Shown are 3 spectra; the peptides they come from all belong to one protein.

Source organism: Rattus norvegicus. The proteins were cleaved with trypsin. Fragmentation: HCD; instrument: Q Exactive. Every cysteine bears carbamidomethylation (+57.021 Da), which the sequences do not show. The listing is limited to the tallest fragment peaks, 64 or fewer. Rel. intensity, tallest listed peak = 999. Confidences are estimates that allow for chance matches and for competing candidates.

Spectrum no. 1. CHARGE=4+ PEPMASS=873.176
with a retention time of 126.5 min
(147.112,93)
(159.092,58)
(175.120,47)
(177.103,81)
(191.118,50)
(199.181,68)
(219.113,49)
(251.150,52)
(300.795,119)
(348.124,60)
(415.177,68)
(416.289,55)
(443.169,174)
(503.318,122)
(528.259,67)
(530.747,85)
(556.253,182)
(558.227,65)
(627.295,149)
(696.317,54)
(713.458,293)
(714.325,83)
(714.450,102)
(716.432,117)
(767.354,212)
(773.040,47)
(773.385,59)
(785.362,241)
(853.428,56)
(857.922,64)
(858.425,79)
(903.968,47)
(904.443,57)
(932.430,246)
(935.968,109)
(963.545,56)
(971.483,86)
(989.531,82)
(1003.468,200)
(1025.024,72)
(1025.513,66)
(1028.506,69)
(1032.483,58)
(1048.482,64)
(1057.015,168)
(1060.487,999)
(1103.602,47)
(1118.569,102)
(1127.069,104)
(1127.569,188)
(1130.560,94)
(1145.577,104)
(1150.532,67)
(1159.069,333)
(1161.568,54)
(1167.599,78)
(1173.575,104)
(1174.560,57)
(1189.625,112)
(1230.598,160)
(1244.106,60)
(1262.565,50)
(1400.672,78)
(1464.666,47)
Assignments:
y1 147.11
y4 416.29
y5 503.32
y7 713.46
y9 963.55
y11 1167.60
y15^2 857.92
y17^2 935.97
y18^2 971.48
y19^2 1028.51
y20^2 1057.02
y21^2 1130.56
y22^2 1159.07
y22^3 773.04
y24^2 1244.11
y25^3 853.43
b4 443.17
b5 556.25
b6 627.30
b7 714.33
b8 785.36
b9 932.43
b10 1003.47
b11 1060.49
b11^2 530.75
b12 1173.58
b13 1230.60
y11-CH4SO 1103.60
y17-CH4SO^2 903.97
y20-CH4SO^2 1025.02
y22-CH4SO^2 1127.07
y22-NH3^2 1150.53
b7-H2O 696.32
b8-H2O 767.35
a4 415.18
a5 528.26
a12 1145.58
AF-CO internal 191.12
AF internal 219.11
HL internal 251.15
y15^2 isotope 858.43
y22-CH4SO^2 isotope 1127.57
Best candidate: SSMHLASAFAGIGFGNAGVHLCHGM(+15.99)SYPISGLVK (99%)

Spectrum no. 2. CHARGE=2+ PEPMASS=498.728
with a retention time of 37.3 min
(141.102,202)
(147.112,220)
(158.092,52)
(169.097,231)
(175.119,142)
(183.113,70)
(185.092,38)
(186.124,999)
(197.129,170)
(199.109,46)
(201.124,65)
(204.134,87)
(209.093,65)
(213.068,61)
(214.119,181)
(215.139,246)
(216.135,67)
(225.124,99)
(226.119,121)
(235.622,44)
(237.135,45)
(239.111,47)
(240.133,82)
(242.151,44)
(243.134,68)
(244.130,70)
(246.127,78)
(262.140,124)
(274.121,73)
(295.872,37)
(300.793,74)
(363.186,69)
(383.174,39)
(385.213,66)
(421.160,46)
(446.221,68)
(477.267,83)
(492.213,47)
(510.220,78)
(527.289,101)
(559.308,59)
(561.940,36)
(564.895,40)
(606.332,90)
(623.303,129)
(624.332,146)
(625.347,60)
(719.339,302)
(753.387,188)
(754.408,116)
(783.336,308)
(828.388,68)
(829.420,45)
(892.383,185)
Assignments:
y1 147.11
y2 262.14
y3 363.19
y4 510.22
y5 623.30
y6 783.34
b2 214.12
y2-H2O 244.13
y4-CH4SO 446.22
y4-H2O 492.21
y5-CH4SO 559.31
y6-CH4SO 719.34
a2 186.12
Best candidate: NVCLM(+15.99)TDK (99%)

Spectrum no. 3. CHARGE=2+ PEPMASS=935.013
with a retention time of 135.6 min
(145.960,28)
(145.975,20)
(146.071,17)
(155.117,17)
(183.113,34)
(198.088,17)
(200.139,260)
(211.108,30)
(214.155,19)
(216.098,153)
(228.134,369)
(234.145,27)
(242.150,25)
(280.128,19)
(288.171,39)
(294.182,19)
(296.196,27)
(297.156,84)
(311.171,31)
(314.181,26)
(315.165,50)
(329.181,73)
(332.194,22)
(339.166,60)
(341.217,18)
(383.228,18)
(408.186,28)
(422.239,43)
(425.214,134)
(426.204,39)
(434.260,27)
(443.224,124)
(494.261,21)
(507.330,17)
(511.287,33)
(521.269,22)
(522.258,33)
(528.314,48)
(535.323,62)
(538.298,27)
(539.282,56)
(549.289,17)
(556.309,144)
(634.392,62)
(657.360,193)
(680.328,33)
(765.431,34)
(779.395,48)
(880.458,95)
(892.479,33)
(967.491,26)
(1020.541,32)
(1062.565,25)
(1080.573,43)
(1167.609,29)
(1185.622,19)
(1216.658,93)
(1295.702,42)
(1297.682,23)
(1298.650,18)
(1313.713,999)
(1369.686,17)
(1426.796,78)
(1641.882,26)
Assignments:
y2 234.15
y4 434.26
y5 549.29
y6 680.33
y7 779.40
y8 892.48
y9 1020.54
y11 1216.66
y12 1313.71
y12^2 657.36
y13 1426.80
y15 1641.88
b2 228.13
b3 315.17
b4 443.22
b5 556.31
y12-H2O 1295.70
b2-NH3 211.11
b3-H2O 297.16
b4-H2O 425.21
b5-H2O 538.30
b5-NH3 539.28
a2 200.14
a5 528.31
SQ-H2O internal 198.09
QL-CO internal 214.16
SQ internal 216.10
QL internal 242.15
PPV internal 294.18
LSQ-H2O internal 311.17
LSQ internal 329.18
VQI internal 341.22
PPVQ internal 422.24
PPVQI internal 535.32
PPVQIV internal 634.39
Best candidate: NLSQLPPVQIVMDSLSK (99%)

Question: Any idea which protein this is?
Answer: Hydroxyacid-oxoacid transhydrogenase, mitochondrial (Adhfe1, Q4QQW3).

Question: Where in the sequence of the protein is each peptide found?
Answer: NVCLMTDK (75-82), NLSQLPPVQIVMDSLSK (83-99), SSMHLASAFAGIGFGNAGVHLCHGMSYPISGLVK (308-341).

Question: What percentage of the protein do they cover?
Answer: Out of 467 residues, 59; that is 13%.